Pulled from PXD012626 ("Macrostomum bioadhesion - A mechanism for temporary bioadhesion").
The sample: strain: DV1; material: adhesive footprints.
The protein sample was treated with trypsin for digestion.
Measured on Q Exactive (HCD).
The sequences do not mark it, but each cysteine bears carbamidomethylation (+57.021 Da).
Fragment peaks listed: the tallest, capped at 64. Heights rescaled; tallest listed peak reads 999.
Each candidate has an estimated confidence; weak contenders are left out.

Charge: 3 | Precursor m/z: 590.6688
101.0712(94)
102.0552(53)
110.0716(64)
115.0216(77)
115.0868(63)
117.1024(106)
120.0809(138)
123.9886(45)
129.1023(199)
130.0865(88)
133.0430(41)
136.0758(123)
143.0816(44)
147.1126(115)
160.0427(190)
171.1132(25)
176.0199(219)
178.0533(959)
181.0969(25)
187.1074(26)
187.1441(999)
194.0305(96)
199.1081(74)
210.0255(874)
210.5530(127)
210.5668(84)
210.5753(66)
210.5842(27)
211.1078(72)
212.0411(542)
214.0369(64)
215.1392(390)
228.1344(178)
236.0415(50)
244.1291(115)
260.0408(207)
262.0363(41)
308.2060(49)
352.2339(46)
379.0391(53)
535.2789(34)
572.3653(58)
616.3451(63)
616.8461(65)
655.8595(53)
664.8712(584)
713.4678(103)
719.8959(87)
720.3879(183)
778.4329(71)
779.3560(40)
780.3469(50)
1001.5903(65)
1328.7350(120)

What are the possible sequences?
#1 TIVQPTECKPRSLIK (prob. 0.99)

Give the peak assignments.
187.14 y3++; 664.87 y11++; 215.14 b2; 129.10 y1-H2O; 720.39 y12-NH3++; 1328.74 y11; 147.11 y1; 713.47 y6; 101.07 immonium Q; 130.09 y1-NH3; 719.90 y12-H2O++; 778.43 y13++; 616.85 y10++ M+1; 1001.59 y8; 616.35 y10++; 102.06 immonium E; 133.04 immonium C(cam)

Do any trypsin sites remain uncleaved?
1 left uncut: after R11.